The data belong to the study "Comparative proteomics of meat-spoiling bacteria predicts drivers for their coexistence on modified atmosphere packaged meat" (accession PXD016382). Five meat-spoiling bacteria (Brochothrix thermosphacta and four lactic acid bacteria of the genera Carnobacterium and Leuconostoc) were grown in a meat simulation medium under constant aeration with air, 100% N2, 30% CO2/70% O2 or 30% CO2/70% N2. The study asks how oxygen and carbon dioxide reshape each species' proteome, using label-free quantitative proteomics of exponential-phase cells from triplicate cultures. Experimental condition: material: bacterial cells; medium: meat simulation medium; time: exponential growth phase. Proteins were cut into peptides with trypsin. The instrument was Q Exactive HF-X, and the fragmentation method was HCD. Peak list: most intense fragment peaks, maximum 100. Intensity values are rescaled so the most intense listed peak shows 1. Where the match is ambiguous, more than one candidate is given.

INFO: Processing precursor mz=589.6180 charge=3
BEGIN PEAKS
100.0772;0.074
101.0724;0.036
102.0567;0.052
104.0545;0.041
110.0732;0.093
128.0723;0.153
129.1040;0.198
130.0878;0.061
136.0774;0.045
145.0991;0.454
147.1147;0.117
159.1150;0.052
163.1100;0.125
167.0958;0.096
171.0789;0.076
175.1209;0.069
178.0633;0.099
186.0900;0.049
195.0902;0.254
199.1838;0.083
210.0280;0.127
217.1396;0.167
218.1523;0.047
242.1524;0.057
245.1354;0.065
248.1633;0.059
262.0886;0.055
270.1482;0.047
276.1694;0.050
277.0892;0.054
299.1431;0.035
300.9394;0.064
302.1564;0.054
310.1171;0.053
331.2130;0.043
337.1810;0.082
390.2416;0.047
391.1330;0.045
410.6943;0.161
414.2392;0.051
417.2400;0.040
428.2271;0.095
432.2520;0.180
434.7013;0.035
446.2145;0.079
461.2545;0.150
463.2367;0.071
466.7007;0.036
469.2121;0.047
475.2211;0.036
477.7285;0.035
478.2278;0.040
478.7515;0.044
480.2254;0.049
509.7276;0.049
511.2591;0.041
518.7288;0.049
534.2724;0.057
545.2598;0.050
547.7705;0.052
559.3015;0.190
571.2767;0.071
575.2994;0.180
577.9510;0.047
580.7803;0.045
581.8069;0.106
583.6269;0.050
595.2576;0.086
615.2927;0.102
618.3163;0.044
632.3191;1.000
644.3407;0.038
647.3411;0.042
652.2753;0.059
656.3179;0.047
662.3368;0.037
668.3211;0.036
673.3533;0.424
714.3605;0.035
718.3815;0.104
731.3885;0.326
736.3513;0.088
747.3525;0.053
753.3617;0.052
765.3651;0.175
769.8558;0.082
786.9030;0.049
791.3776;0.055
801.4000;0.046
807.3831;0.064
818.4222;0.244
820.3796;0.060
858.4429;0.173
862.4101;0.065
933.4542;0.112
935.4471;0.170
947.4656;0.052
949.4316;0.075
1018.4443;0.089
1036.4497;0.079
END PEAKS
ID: KGEMINM(+15.99)ESVGNGQTR, probability 99%
Share of listed intensity explained: 40%; Bonds covered: 11 of 15; Protein's organism: Leuconostoc gasicomitatum; Neutral mass: 1765.832 Da; Order taken from the database: K1-M4, G13-Q14
Annotation:
- 101.0724: Q immonium
- 102.0567: E immonium
- 104.0545: M immonium
- 175.1209: y1
- 276.1694: y2
- 337.1810: b6++
- 391.1330: internal NM(+15.99)E
- 410.6943: b7++
- 446.2145: b4
- 461.2545: y4
- 466.7007: b8-NH3++
- 475.2211: b8++
- 509.7276: b9-H2O++
- 518.7288: b9++
- 559.3015: b5
- 575.2994: y5
- 615.2927: y6-NH3
- 632.3191: y6
- 656.3179: b6-NH3
- 673.3533: b6
- 714.3605: y7-NH3
- 731.3885: y7
- 801.4000: y8-NH3
- 818.4222: y8
- 820.3796: b7
- 947.4656: y9
- 949.4316: b8
- 1018.4443: b9-H2O
- 1036.4497: b9